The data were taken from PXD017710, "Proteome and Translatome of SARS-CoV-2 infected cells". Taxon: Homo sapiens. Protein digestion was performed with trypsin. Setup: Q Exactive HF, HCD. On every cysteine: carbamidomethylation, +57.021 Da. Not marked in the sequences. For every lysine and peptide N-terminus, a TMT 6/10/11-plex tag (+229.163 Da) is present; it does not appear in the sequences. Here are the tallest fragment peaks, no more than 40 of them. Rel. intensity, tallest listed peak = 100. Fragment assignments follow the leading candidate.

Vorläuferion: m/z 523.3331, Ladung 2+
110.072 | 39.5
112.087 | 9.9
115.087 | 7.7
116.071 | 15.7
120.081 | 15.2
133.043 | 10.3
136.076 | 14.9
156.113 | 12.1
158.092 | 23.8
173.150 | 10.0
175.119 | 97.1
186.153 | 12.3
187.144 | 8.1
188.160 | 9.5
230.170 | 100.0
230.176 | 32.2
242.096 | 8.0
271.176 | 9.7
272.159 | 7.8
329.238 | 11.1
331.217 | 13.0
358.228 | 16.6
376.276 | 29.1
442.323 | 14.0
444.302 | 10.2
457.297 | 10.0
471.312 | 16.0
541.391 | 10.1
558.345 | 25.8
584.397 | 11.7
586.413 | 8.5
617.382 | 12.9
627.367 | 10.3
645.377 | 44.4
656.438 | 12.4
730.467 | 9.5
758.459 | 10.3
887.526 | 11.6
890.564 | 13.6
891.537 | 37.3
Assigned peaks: y1+ = 175.119, b1+ = 358.228, b2+ = 457.297, b3+ = 558.345, b4+ = 645.377, b5+ = 758.459, y1-NH3+ = 158.092, y2-NH3+ = 271.176, b4-H2O+ = 627.367, a4+ = 617.382, a5+ = 730.467, imm R-NH3 = 112.087, tag ion = 230.170
Proposed peptide: QVTSLLR [moderate]; alternatively TLNSLLR [very low]
The evidence is split between these peptides.
Neutral mass: 1044.652 Da